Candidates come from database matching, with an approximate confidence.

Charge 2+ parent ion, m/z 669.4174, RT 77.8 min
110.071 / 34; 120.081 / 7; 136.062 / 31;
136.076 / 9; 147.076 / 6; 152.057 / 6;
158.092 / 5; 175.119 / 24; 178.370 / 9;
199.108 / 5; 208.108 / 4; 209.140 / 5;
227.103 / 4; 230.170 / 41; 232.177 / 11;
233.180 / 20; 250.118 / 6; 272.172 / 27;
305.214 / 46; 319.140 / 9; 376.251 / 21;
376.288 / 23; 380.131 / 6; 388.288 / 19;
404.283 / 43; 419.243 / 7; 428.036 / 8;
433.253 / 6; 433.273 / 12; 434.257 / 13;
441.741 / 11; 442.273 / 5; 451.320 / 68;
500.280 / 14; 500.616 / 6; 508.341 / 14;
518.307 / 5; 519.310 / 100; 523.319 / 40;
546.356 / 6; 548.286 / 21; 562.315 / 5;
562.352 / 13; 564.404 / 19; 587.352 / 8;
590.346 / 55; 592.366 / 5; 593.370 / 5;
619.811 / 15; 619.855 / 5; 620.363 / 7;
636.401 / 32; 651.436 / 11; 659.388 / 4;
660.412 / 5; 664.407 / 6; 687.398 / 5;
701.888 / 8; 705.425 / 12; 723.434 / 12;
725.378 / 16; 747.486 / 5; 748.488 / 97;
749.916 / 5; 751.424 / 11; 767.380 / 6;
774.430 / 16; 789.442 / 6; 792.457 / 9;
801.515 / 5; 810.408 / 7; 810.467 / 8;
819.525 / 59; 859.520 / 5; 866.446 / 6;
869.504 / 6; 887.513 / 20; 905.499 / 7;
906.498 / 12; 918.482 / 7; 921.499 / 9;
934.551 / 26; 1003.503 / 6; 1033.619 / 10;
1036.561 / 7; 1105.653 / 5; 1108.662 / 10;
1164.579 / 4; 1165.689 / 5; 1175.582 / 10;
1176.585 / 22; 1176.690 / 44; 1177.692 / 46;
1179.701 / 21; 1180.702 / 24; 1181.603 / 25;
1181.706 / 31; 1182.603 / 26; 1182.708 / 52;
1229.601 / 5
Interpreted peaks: y1 451.320, y2 564.404, y3 651.436, y4 748.488, y5 819.525, y6 934.551, b1 404.283, b2 519.310, b3 590.346, b4 687.398, b5 774.430, b6 887.513, y5-H2O 801.515, b6-H2O 869.504, a1 376.288, a3 562.352, a6 859.520, parent-H2O++ 660.412, whole tag 305.214
Candidate: (+304.21)-VDAPSLK(+304.21) [0.99]
Chemical formula: C48[13C]14H106N10[15N]4O17 | Precursor error: -0.7 ppm | Share of listed intensity explained: 37% | Backbone bonds with an ion: 6 of 6 | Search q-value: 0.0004 | Protein's organism: Mus musculus | Observed mass: 1336.820 Da

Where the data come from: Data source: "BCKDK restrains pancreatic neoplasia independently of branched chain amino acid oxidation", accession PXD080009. Organism(s): Mus musculus. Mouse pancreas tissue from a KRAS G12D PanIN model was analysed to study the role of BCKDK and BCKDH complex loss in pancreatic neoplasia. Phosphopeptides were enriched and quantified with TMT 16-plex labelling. Protease used: trypsin. For these measurements the instrument was Orbitrap Fusion Lumos and fragmentation was done by HCD.